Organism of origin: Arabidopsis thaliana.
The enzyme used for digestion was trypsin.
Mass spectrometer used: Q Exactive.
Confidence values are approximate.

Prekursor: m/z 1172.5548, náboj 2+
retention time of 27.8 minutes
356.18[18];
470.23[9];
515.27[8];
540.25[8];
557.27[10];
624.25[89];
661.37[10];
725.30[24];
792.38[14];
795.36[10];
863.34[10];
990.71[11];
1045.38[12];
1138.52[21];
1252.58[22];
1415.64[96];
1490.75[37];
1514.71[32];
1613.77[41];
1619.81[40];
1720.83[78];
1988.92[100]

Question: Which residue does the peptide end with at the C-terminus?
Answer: Glutamate (E).

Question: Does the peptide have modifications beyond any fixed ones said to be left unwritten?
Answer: Modifications to report: none.

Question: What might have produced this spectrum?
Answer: NLQNSSSVVYNKGVETPESYE
How sure: 99%

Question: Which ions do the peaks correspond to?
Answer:
ion	m/z
y18	1988.92
y12	1415.64
y5	624.25
b16	1720.83
y14	1613.77
b15	1619.81
b14	1490.75
y13	1514.71
y6	725.30
y11	1252.58
y10	1138.52
b5	557.27
b4	470.23
b5-NH3	540.25

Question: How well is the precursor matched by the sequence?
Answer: Calc. m/z 1172.5506, error +3.6 ppm.